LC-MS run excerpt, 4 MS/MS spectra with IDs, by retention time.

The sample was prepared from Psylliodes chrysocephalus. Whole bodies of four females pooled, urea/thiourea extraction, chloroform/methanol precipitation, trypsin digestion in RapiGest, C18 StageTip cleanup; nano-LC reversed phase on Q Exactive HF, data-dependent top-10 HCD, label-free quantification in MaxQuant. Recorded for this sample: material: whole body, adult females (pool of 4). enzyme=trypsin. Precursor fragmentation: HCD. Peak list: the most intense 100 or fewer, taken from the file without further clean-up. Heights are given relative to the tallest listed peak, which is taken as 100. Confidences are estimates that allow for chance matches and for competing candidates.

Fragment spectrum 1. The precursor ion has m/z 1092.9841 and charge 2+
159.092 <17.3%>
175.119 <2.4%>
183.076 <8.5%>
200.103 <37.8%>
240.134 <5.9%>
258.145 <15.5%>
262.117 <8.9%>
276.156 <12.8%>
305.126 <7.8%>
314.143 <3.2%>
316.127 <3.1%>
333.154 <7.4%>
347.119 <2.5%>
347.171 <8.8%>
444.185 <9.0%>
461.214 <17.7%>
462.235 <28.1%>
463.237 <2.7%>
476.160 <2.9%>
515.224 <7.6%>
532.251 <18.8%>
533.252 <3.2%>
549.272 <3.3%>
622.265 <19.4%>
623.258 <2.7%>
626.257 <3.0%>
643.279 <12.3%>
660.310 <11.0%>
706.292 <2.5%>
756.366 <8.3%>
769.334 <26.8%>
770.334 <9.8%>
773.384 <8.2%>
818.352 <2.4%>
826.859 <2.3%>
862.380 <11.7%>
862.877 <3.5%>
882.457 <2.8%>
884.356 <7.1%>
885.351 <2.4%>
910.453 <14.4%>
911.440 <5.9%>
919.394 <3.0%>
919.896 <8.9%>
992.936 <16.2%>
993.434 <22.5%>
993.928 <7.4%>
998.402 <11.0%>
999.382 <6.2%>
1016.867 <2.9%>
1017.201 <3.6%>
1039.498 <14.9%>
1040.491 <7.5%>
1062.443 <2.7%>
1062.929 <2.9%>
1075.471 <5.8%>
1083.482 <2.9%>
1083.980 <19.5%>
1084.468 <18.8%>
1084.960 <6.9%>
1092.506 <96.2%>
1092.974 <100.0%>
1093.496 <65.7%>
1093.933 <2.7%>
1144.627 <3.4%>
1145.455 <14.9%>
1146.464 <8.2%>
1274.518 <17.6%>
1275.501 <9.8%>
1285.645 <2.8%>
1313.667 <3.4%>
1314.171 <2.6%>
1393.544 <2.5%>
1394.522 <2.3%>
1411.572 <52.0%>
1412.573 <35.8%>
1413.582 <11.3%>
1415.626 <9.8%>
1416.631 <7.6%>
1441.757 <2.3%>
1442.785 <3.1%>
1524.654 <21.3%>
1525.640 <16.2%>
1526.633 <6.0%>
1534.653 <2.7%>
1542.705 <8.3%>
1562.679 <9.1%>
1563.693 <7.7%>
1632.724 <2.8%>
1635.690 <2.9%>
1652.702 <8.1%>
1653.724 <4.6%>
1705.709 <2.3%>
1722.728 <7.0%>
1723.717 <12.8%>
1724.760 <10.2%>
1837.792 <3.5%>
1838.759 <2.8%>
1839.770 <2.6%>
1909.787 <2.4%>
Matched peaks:
* 159.092 = immonium W
* 183.076 = b2-NH3
* 200.103 = b2
* 258.145 = y2-H2O
* 262.117 = int. FN
* 276.156 = y2
* 314.143 = int. NAQ
* 316.127 = int. WE
* 333.154 = int. FNA
* 347.119 = int. C[+57.0215]W
* 347.171 = b3
* 444.185 = b4-NH3
* 461.214 = b4
* 462.235 = y3
* 463.237 = y3 isotope
* 476.160 = int. C[+57.0215]WE
* 515.224 = b5-NH3
* 532.251 = b5
* 533.252 = b5 isotope
* 622.265 = y4
* 643.279 = b6-NH3
* 660.310 = b6
* 706.292 = y10²⁺
* 756.366 = b7-NH3
* 769.334 = y5
* 770.334 = y5 isotope
* 773.384 = b7
* 818.352 = y12-NH3²⁺
* 826.859 = y12²⁺
* 862.380 = y13²⁺
* 862.877 = y13²⁺ isotope
* 882.457 = a8
* 884.356 = y6
* 885.351 = y6 isotope
* 910.453 = b8
* 919.394 = y14²⁺
* 919.896 = y14²⁺ isotope
* 992.936 = y15²⁺
* 993.434 = y15²⁺ isotope
* 993.928 = y15²⁺ 2nd isotope
* 998.402 = y7
* 1039.498 = b9
* 1083.482 = prec-H2O²⁺
* 1083.980 = prec-NH3²⁺
* 1274.518 = y9
* 1393.544 = y10-H2O
* 1411.572 = y10
* 1412.573 = y10 isotope
* 1413.582 = y10 2nd isotope
* 1415.626 = b12
* 1416.631 = b12 isotope
* 1524.654 = y11
* 1635.690 = y12-NH3
* 1652.702 = y12
* 1705.709 = b14-NH3
* 1722.728 = b14
* 1723.717 = b14 isotope
* 1837.792 = y14
Plausible peptides: {"AQFNAQIHEFNDFC[+57.0215]WEK with an M+1 precursor": "99%"}
Theoretical neutral mass: 2182.9531 Da; Observed mass: 2183.954 Da (M+1 peak); Stretches of unproven order: A1-Q2, E16-K17

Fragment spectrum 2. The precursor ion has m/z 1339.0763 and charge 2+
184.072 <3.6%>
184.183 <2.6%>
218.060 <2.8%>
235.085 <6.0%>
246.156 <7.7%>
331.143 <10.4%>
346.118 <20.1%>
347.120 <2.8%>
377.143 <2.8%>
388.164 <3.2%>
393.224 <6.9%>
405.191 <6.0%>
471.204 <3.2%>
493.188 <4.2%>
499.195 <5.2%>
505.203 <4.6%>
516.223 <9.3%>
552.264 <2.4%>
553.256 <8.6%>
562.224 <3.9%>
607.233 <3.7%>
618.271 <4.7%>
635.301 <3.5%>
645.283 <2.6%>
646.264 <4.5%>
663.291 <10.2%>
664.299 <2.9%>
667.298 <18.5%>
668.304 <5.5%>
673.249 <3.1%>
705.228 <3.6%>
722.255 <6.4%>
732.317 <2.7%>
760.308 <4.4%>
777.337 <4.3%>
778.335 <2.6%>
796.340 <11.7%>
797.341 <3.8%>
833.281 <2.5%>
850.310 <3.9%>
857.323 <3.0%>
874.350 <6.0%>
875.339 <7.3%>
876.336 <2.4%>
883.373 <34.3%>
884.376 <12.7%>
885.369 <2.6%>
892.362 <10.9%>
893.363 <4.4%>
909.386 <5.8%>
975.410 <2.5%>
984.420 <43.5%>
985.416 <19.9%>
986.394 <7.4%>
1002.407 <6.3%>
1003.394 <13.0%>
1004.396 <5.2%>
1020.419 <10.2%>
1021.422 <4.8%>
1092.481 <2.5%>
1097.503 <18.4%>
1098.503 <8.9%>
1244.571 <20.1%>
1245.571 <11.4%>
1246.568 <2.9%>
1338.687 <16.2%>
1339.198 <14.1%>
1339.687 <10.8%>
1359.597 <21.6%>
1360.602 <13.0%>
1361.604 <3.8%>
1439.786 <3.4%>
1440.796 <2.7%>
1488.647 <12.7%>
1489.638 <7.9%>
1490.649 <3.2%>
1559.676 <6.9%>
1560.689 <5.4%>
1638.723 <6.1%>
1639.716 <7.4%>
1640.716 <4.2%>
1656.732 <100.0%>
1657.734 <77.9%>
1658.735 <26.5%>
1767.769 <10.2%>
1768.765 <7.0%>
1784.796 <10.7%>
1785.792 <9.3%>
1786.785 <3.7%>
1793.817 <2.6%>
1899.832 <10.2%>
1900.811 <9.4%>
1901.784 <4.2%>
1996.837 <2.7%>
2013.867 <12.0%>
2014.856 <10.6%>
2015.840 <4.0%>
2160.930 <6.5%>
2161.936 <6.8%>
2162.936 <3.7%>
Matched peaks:
* 218.060 = int. C[+57.0215]G
* 246.156 = y2
* 331.143 = b3
* 346.118 = int. C[+57.0215]GQ
* 347.120 = int. C[+57.0215]GQ isotope
* 377.143 = int. FND
* 388.164 = b4
* 393.224 = y3
* 493.188 = int. C[+57.0215]GQF
* 499.195 = b5-NH3
* 505.203 = int. QFND
* 516.223 = b5
* 553.256 = y4
* 635.301 = a6
* 645.283 = b6-H2O
* 646.264 = b6-NH3
* 663.291 = b6
* 664.299 = b6 isotope
* 667.298 = y5
* 668.304 = y5 isotope
* 760.308 = b7-NH3
* 777.337 = b7
* 778.335 = b7 isotope
* 796.340 = y6
* 797.341 = y6 isotope
* 874.350 = b8-H2O
* 875.339 = b8-NH3
* 876.336 = b8-NH3 isotope
* 883.373 = y7
* 884.376 = y7 isotope
* 892.362 = b8
* 893.363 = b8 isotope
* 984.420 = y8
* 985.416 = y8 isotope
* 1002.407 = b9-H2O
* 1003.394 = b9-NH3
* 1004.396 = b9-NH3 isotope
* 1020.419 = b9
* 1021.422 = b9 isotope
* 1097.503 = y9
* 1098.503 = y9 isotope
* 1244.571 = y10
* 1245.571 = y10 isotope
* 1246.568 = y10 2nd isotope
* 1359.597 = y11
* 1360.602 = y11 isotope
* 1361.604 = y11 2nd isotope
* 1488.647 = y12
* 1489.638 = y12 isotope
* 1490.649 = y12 2nd isotope
* 1559.676 = y13
* 1560.689 = y13 isotope
* 1638.723 = y14-H2O
* 1639.716 = y14-NH3
* 1640.716 = y14-NH3 isotope
* 1656.732 = y14
* 1657.734 = y14 isotope
* 1658.735 = y14 2nd isotope
* 1767.769 = y15-NH3
* 1768.765 = y15-NH3 isotope
* 1784.796 = y15
* 1785.792 = y15 isotope
* 1786.785 = y15 2nd isotope
* 1899.832 = y16
* 1996.837 = y17-NH3
* 2013.867 = y17
* 2014.856 = y17 isotope
* 2160.930 = y18
* 2161.936 = y18 isotope
* 2162.936 = y18 2nd isotope
Plausible peptides: {"GLC[+57.0215]GQFNDQPAEDFLTSENC[+57.0215]FAR with an M+1 precursor": "99%"}
Theoretical neutral mass: 2675.1381 Da; Observed mass: 2676.138 Da (M+1 peak); Stretches of unproven order: G1-C3, A22-R23

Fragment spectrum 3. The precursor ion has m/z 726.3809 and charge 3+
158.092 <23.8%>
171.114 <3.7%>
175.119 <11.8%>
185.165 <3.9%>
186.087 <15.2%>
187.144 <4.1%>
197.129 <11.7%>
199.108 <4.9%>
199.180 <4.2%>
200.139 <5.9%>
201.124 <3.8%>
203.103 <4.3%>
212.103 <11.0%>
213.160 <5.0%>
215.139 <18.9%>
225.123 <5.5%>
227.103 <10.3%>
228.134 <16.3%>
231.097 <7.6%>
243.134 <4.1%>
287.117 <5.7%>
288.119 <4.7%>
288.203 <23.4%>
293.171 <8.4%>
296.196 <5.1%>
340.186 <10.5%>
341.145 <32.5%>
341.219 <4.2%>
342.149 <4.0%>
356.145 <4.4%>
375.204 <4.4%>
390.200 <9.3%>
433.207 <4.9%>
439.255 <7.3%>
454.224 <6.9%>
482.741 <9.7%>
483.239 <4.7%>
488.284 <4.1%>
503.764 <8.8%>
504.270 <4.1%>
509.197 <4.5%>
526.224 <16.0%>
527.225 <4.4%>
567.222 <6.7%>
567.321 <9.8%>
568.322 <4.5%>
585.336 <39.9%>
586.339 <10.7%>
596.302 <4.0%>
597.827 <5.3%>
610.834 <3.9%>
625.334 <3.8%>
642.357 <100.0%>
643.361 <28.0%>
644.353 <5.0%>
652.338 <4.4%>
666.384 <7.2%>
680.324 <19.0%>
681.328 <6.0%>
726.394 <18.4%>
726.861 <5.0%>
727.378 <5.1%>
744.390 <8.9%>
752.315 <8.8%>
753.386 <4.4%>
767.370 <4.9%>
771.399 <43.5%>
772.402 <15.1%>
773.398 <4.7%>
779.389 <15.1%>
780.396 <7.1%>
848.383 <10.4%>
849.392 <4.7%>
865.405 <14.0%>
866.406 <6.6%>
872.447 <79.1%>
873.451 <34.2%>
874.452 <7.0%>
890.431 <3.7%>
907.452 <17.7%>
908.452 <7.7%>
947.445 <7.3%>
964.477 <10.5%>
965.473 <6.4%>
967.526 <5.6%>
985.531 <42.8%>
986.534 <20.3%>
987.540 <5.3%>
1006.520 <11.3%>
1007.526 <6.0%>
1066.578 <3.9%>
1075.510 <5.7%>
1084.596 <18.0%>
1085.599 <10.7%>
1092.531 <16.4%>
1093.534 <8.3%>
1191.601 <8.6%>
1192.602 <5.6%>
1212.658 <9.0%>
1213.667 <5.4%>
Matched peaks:
* 158.092 = a2
* 175.119 = y1
* 185.165 = int. LV-CO
* 186.087 = b2
* 187.144 = int. LT-CO
* 197.129 = int. LT-H2O
* 199.108 = int. EP-CO
* 200.139 = int. VQ-CO
* 203.103 = int. TE-CO
* 212.103 = int. PN
* 213.160 = int. LV
* 215.139 = int. LT
* 225.123 = int. EL-H2O
* 227.103 = int. EP
* 228.134 = int. VQ
* 231.097 = int. TE
* 243.134 = int. EL
* 288.119 = int. TEG
* 288.203 = y2
* 293.171 = y5²⁺
* 340.186 = int. PEL
* 341.145 = int. PNE
* 341.219 = int. LVQ
* 342.149 = int. PNE isotope
* 356.145 = int. EPE
* 439.255 = int. PELV
* 488.284 = y4
* 509.197 = b5-NH3
* 526.224 = b5
* 527.225 = b5 isotope
* 567.321 = y5-H2O
* 568.322 = y5-H2O isotope
* 585.336 = y5
* 586.339 = y5 isotope
* 597.827 = y11-H2O²⁺
* 625.334 = y6-NH3
* 642.357 = y6
* 643.361 = y6 isotope
* 666.384 = int. PELVQV
* 680.324 = int. PNEPEL
* 681.328 = int. PNEPEL isotope
* 752.315 = b7
* 753.386 = y7-H2O
* 771.399 = y7
* 772.402 = y7 isotope
* 848.383 = b8-NH3
* 849.392 = b8-NH3 isotope
* 865.405 = b8
* 866.406 = b8 isotope
* 872.447 = y8
* 873.451 = y8 isotope
* 874.452 = y8 2nd isotope
* 947.445 = b9-NH3
* 964.477 = b9
* 965.473 = b9 isotope
* 967.526 = y9-H2O
* 985.531 = y9
* 986.534 = y9 isotope
* 987.540 = y9 2nd isotope
* 1075.510 = b10-NH3
* 1084.596 = y10
* 1085.599 = y10 isotope
* 1092.531 = b10
* 1093.534 = b10 isotope
* 1191.601 = b11
* 1192.602 = b11 isotope
* 1212.658 = y11
* 1213.667 = y11 isotope
Plausible peptides: {"NAPNEPELVQVLTEGPAEIR with an M+1 precursor": "99%"}
Theoretical neutral mass: 2175.1172 Da; Observed mass: 2176.121 Da (M+1 peak); Stretches of unproven order: N1-A2, P3-E5, P6-E7, A17-E18

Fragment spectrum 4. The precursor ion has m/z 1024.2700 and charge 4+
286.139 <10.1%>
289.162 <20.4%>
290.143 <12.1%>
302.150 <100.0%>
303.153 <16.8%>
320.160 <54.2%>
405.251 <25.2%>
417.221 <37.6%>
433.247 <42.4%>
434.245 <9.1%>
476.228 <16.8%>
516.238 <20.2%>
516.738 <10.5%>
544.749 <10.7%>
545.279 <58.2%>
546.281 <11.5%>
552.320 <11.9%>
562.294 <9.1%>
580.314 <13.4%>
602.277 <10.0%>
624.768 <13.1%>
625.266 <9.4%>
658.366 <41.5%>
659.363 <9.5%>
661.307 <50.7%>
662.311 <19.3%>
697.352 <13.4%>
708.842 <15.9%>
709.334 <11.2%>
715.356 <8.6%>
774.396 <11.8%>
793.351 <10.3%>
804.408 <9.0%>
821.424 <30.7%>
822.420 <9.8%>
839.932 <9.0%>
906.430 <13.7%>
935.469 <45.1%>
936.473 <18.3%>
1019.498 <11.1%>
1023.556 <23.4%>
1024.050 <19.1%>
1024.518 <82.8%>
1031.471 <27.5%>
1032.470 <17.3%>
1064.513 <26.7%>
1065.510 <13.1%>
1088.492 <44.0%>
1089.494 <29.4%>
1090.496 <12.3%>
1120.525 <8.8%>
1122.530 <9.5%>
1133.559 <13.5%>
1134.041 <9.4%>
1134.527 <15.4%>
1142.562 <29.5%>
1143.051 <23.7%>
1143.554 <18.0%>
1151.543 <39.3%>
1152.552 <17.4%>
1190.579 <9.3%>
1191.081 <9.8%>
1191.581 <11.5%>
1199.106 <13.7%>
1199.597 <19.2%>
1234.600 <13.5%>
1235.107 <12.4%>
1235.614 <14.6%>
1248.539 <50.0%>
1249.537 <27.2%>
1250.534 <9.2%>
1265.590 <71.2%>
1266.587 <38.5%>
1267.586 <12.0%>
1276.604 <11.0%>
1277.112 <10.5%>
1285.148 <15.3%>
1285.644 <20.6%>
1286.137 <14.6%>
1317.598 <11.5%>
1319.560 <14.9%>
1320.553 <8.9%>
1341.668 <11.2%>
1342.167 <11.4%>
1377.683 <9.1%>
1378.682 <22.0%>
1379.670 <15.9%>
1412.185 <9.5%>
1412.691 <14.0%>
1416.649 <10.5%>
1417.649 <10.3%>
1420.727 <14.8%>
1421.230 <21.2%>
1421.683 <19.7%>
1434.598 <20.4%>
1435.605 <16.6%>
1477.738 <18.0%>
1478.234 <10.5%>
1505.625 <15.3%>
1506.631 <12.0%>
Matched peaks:
* 289.162 = y2
* 302.150 = b3-H2O
* 303.153 = b3-H2O isotope
* 320.160 = b3
* 405.251 = a4
* 417.221 = y3
* 433.247 = b4
* 545.279 = y4
* 546.281 = y4 isotope
* 552.320 = a5
* 562.294 = b5-H2O
* 580.314 = b5
* 658.366 = y5
* 659.363 = y5 isotope
* 709.334 = y17³⁺
* 804.408 = y6-NH3
* 821.424 = y6
* 822.420 = y6 isotope
* 935.469 = y7
* 936.473 = y7 isotope
* 1019.498 = prec-H2O⁴⁺
* 1064.513 = y8
* 1065.510 = y8 isotope
* 1122.530 = b11-H2O
* 1133.559 = y19-H2O²⁺
* 1134.041 = y19-NH3²⁺
* 1134.527 = y9-NH3
* 1142.562 = y19²⁺
* 1151.543 = y9
* 1152.552 = y9 isotope
* 1190.579 = y20-NH3²⁺
* 1191.081 = y20-NH3²⁺ isotope
* 1191.581 = y20-NH3²⁺ 2nd isotope
* 1199.106 = y20²⁺
* 1234.600 = y21²⁺
* 1235.107 = y21²⁺ isotope
* 1235.614 = y21²⁺ 2nd isotope
* 1248.539 = y10-NH3
* 1249.537 = y10-NH3 isotope
* 1250.534 = y10-NH3 2nd isotope
* 1265.590 = y10
* 1266.587 = y10 isotope
* 1267.586 = y10 2nd isotope
* 1276.604 = y22-NH3²⁺
* 1277.112 = y22-NH3²⁺ isotope
* 1285.148 = y22²⁺
* 1285.644 = y22²⁺ isotope
* 1286.137 = y22²⁺ 2nd isotope
* 1341.668 = y23²⁺
* 1342.167 = y23²⁺ isotope
* 1378.682 = y11
* 1412.185 = y25-NH3²⁺
* 1412.691 = y25-NH3²⁺ isotope
* 1420.727 = y25²⁺
* 1421.230 = y25²⁺ isotope
Plausible peptides: {"ATFIFGDTSSLLSALTALGTNKDYNLLNSENYLQQNR with an M+1 precursor": "99%"}
Theoretical neutral mass: 4092.0440 Da; Observed mass: 4093.051 Da (M+1 peak); Stretches of unproven order: A1-F3, G6-L12, S13-A14, G19-T20, N21-L26, N36-R37